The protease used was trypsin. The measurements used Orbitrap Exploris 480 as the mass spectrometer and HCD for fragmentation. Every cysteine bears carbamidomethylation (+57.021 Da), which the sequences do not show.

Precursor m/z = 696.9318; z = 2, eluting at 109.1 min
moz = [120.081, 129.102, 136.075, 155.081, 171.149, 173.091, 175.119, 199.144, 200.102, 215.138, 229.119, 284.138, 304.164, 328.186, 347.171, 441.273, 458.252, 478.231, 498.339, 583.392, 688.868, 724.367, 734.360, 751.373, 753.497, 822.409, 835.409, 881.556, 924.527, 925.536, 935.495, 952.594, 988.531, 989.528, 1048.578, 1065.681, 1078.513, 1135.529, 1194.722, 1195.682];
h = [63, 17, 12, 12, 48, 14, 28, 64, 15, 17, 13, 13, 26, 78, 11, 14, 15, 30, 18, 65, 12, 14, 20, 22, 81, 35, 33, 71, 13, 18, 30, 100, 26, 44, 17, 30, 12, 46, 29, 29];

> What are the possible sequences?
VVEIAQGLPVLVR (firm)

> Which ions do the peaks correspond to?
952.59 (y9), 753.50 (y7), 328.19 (b3), 881.56 (y8), 583.39 (y5), 199.14 (b2), 171.15 (a2), 1065.68 (y10), 1194.72 (y11), 175.12 (y1), 441.27 (b4), 229.12 (internal-VE)
Probably co-isolated: QAFLLASVENFR, charge 2, m/z 697.87; its peaks: 200.10 (b2), 347.17 (b3), 751.37 (y6), 822.41 (y7), 935.50 (y8), 1048.58 (y9)